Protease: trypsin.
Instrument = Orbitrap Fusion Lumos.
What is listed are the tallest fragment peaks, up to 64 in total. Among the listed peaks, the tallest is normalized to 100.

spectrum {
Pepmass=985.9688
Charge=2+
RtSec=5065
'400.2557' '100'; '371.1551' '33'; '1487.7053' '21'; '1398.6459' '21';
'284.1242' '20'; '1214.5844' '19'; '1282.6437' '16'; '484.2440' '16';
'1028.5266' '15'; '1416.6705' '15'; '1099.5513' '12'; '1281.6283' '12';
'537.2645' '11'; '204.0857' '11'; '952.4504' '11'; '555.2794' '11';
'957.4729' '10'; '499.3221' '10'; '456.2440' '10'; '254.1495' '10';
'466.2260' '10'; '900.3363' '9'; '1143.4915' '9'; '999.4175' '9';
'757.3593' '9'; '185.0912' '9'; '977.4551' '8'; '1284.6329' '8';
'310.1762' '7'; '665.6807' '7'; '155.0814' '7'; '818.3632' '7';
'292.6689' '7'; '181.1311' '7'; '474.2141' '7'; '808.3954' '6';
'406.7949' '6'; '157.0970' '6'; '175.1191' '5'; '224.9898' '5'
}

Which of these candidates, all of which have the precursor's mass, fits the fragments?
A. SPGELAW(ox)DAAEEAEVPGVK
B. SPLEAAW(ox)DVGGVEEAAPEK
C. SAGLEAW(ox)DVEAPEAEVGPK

A; SPGELAW(ox)DAAEEAEVPGVK. Matches (b and y ions) = 14 for A, 1 for B and 2 for C.

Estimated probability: 90%
Ion assignments: internal PG (155.0814), a2 (157.0970), b2 (185.0912), internal VPG (254.1495), internal PGE (284.1242), b4 (371.1551), y4 (400.2557), a5 (456.2440), b5-H2O (466.2260), b5 (484.2440), y5 (499.3221), b6-H2O (537.2645), b6 (555.2794), b7 (757.3593), y9 (957.4729), precursor-NH3++ (977.4551), y10 (1028.5266), y11 (1099.5513), b11 (1143.4915), y12 (1214.5844), y13-H2O (1398.6459), y13 (1416.6705), y14 (1487.7053)